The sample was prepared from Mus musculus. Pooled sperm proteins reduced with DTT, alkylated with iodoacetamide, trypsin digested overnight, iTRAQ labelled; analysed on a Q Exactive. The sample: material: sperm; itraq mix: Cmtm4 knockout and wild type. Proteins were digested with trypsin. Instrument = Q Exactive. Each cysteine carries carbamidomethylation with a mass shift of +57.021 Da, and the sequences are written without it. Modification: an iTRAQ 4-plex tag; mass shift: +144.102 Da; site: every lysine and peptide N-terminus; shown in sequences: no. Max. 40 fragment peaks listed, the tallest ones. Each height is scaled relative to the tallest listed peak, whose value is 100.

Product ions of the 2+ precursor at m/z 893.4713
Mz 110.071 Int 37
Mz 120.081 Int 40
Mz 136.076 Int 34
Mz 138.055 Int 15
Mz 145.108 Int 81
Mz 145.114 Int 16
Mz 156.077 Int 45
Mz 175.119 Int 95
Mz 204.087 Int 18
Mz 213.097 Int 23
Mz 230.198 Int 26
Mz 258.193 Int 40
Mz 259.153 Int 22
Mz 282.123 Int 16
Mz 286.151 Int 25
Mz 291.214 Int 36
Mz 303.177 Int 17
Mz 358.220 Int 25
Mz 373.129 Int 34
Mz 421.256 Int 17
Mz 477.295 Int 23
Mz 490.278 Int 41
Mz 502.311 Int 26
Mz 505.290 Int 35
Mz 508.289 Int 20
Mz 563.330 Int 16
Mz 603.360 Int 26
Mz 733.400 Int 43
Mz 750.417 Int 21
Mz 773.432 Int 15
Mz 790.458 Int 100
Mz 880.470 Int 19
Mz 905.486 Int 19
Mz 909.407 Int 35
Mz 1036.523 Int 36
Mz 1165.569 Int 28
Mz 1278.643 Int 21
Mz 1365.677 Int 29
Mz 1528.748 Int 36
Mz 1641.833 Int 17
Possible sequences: {"IYSLEMN[Deamidated]NIFIQR": "99%"}
PTMs: deamidation on N7; Precursor error: +1.5 ppm; Intensity explained: 62%; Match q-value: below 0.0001; Source protein: Beta-galactosidase (Gm1110, Q0Q237)
Matched peaks: 175.119 (y1); 303.177 (y2); 563.330 (y4); 790.458 (y6); 905.486 (y7); 1036.523 (y8); 1165.569 (y9); 1278.643 (y10); 1365.677 (y11); 1528.748 (y12); 258.193 (b1); 421.256 (b2); 508.289 (b3); 750.417 (b5); 286.151 (y2-NH3); 773.432 (y6-NH3); 490.278 (b3-H2O); 603.360 (b4-H2O); 230.198 (a1); 120.081 (immonium F); 136.076 (immonium Y); 145.108 (whole tag)